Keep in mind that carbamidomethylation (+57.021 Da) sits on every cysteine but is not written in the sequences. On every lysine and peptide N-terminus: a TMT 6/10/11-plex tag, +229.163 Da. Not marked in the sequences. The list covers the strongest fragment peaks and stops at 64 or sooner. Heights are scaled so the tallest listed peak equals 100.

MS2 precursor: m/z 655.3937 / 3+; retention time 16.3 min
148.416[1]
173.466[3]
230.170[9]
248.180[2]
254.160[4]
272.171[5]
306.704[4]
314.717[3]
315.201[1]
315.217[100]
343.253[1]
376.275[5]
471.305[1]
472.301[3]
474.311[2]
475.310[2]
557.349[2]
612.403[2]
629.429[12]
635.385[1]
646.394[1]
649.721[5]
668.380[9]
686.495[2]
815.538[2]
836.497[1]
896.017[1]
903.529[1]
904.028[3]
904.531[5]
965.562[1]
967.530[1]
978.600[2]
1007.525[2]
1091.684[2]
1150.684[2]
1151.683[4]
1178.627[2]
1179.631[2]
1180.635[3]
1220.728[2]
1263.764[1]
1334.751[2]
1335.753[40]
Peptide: VKEYIEDPRK
Probability: 0.99
Elemental formula: C81[13C]12H153N18[15N]3O24 | Explained intensity: 77% | Bond coverage: 7 of 9 | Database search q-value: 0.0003 | Protein's organism: Chaetomium thermophilum | Observed mass: 1963.159 Da
Peak labels:
230.170: whole tag
254.160: internal PR
306.704: y3-NH3++
315.217: y3++
376.275: y1+
612.403: y3-NH3+
629.429: y3+
649.721: precursor-NH3+++
668.380: b7++
686.495: b2+
815.538: b3+
978.600: b4+
1091.684: b5+
1220.728: b6+
1335.753: b7+

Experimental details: Organism of origin: Thermochaetoides thermophila. The sample: strain: CGMCC 3.17990; material: mycelium; medium: CCM medium; time: 3 days growth; temperature: 30, 50 and 55 °C mixed in one TMT set; fraction: 6. The sample was digested using trypsin. MS instrument: Q Exactive Plus | fragmentation: HCD.